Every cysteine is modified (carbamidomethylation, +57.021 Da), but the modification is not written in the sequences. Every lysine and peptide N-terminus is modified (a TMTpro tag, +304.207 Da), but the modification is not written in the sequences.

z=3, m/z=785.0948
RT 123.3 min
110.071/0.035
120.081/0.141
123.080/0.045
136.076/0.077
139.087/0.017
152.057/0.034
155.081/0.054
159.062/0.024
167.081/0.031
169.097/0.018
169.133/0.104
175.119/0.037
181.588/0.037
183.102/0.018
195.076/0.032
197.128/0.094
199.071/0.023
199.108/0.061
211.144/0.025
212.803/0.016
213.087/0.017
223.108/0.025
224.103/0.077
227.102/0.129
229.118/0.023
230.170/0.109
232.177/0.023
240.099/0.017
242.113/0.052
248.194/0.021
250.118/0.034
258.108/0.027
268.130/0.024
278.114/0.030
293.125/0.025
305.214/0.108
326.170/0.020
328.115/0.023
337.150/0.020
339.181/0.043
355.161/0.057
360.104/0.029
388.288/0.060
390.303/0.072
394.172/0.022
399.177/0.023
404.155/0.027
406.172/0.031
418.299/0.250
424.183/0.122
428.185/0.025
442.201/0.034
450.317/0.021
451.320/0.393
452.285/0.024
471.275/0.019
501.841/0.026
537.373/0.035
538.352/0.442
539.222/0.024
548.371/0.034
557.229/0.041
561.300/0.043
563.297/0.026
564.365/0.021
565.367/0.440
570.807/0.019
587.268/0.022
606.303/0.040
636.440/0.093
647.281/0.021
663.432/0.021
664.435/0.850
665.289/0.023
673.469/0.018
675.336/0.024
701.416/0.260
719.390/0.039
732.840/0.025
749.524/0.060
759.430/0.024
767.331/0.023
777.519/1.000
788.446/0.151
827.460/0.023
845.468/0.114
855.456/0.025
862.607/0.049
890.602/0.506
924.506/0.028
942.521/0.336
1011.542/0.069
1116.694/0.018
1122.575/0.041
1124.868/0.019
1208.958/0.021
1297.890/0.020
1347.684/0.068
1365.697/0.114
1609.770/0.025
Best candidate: LFVLLPEQS[Phospho]PGSYSK 99%
Mods: phosphorylation on S9
Error: -0.1 ppm
Share of listed intensity explained: 74%
Bond coverage: 12 of 14
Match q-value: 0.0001
Protein: Ubiquitin carboxyl-terminal hydrolase 47 (Usp47, Q8BY87)
Species: Mus musculus
Neutral mass: 2352.263 Da
Peak labels:
| m/z | ion |
|---|---|
| 451.32 | y1 |
| 538.35 | y2 |
| 701.42 | y3 |
| 788.45 | y4 |
| 845.47 | y5 |
| 942.52 | y6 |
| 418.30 | b1 |
| 565.37 | b2 |
| 664.44 | b3 |
| 777.52 | b4 |
| 890.60 | b5 |
| 1116.69 | b7 |
| 827.46 | y5-H2O |
| 924.51 | y6-H2O |
| 1011.54 | y7-H3PO4 |
| 1365.70 | y10-H3PO4 |
| 390.30 | a1 |
| 537.37 | a2 |
| 636.44 | a3 |
| 749.52 | a4 |
| 862.61 | a5 |
| 155.08 | int PG |
| 199.11 | int PE-CO |
| 211.14 | int LP |
| 224.10 | int PGS-H2O |
| 227.10 | int PE |
| 240.10 | int EQ-H2O |
| 242.11 | int PGS |
| 258.11 | int EQ |
| 337.15 | int PEQ-H2O |
| 355.16 | int PEQ |
| 120.08 | immonium F |
| 136.08 | immonium Y |
| 305.21 | tag ion |

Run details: The sample was prepared from Mus musculus. Sample conditions: material: chondrocytes; extract: phosphopeptide enriched (Fe-NTA); fraction: 05. The enzyme used for digestion was trypsin. Mass spectrometer: Orbitrap Fusion Lumos.